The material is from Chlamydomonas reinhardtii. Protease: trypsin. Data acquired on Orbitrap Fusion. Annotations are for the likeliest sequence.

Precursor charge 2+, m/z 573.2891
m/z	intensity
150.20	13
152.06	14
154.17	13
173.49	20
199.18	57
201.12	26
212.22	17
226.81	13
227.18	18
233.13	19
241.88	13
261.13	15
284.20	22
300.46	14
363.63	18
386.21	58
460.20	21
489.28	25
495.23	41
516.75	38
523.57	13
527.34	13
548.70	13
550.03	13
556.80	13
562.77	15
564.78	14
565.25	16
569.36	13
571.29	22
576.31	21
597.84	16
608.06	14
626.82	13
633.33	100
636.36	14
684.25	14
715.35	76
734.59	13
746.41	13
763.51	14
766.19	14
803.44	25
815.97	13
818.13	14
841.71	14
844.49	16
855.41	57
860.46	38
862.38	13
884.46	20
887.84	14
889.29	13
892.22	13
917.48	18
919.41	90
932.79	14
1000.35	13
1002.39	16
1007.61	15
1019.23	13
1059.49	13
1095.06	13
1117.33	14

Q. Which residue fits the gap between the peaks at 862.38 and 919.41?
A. Measured gap 57.03 versus residue mass 57.02: a match to glycine (G).

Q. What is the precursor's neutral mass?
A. 1144.564 Da. Working: subtract the proton mass 1.00728 from the m/z, then multiply by 2.

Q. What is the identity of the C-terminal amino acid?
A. R = arginine.

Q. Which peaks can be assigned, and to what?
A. 386.21 (y3 +PNR); 571.29 (y5 +GQ); 715.35 (y7 +GS); 862.38 (y8 +M(ox)); 919.41 (y9 +G); 460.20 (y9^2+); 516.75 (y10^2+ +L); 227.18 (b2 +LL); 284.20 (b3 +G); 855.41 (y9-64); 199.18 (a2); 564.78 (precursor-17^2+)

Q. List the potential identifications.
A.
1. LLGM(ox)GSGQPNR, 99%

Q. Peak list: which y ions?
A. y3, y5, y7, y8, y9 and y10.

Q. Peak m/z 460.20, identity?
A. The m/z 460.20 peak is y9^2+, meaning the last 9 residues (GMGSGQPNR), charge 2+.

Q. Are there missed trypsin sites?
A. No, none.